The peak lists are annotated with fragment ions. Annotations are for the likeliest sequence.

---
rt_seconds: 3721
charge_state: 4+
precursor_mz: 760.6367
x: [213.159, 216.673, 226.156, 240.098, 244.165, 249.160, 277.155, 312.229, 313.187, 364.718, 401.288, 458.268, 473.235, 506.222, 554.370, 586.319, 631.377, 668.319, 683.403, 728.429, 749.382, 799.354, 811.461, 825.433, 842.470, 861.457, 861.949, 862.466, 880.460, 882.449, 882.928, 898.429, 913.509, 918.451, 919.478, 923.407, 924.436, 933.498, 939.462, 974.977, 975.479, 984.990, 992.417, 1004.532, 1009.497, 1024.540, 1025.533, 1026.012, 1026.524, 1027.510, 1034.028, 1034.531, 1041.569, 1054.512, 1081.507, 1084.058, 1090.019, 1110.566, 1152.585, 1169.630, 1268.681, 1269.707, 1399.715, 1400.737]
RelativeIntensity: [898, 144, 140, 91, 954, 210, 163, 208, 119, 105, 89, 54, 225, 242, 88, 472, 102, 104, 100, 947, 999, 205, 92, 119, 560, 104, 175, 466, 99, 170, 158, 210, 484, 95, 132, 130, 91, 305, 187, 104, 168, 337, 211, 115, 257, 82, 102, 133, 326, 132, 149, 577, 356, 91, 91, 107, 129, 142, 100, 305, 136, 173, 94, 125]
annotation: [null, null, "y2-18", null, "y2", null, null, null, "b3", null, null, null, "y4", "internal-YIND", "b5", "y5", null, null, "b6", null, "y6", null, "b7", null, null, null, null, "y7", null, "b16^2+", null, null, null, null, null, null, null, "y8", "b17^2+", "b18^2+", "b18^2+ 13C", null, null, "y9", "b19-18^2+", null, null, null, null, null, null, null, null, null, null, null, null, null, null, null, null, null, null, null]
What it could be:
1) ALQKLEQSQPMAHSVDNASAALYINDPK, very strong, 99%
PTMs: none
Chemical formula: C131H211N37O44S
Calculated monoisotopic mass: 3038.5131 Da
Precursor mass error: +1.5 ppm
Matched intensity: 35%
Bonds covered: 14 of 27
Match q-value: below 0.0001
Protein: Protease HtpX homolog (htpX, Q93D93)
Location: 247-274
Residues whose order the peaks leave open: A1-Q3, K4-L5, S8-D16, N25-D26, P27-K28
Apparently also in the isolation window: IVVMDKGHMVQQANPTELLR, 3+, precursor 760.40. Ions: 213.159 -> b2; 312.229 -> b3; 401.288 -> y3; 631.377 -> y5; 728.429 -> y6; 842.470 -> y7; 913.509 -> y8; 1041.569 -> y9; 1169.630 -> y10

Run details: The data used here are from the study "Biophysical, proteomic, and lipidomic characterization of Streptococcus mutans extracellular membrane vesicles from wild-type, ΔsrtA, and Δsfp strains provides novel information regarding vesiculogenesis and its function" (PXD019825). Sample organism: Streptococcus mutans serotype C. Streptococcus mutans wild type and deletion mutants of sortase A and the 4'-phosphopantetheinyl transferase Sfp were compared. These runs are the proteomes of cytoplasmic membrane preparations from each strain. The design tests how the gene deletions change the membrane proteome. Sample details: material: cytoplasmic membrane; medium: Terleckyj defined medium; genotype: srtA deletion. Proteins were proteolysed with trypsin. Instrument: Q Exactive HF.